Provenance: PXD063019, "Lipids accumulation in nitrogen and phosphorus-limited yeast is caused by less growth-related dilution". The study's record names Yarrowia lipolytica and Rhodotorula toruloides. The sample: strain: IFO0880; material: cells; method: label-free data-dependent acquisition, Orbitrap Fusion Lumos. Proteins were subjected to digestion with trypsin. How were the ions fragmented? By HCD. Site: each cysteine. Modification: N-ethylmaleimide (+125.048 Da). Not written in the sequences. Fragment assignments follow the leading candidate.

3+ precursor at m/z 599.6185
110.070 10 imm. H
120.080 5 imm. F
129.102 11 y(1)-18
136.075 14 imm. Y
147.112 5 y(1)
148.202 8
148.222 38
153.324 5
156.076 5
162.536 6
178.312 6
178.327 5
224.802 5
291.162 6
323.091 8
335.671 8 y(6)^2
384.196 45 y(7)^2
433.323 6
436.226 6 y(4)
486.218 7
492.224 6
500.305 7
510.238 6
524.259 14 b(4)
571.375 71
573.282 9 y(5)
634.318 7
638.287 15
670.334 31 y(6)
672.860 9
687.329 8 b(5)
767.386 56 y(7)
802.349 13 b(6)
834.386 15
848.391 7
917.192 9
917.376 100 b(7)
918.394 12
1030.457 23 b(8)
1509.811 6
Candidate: RGFYYDDLPPHTGMK
ID confidence: near certain
Modified residues: none
Elemental formula: C82H117N21O23S
Calculated mass: 1795.8352 Da
Precursor mass error: -0.8 ppm
Share of listed intensity explained: 56%
Bond coverage: 9 of 14
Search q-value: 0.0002
Precursor neutral mass: 1795.834 Da
Order taken from the database: R1-Y4, T12-M14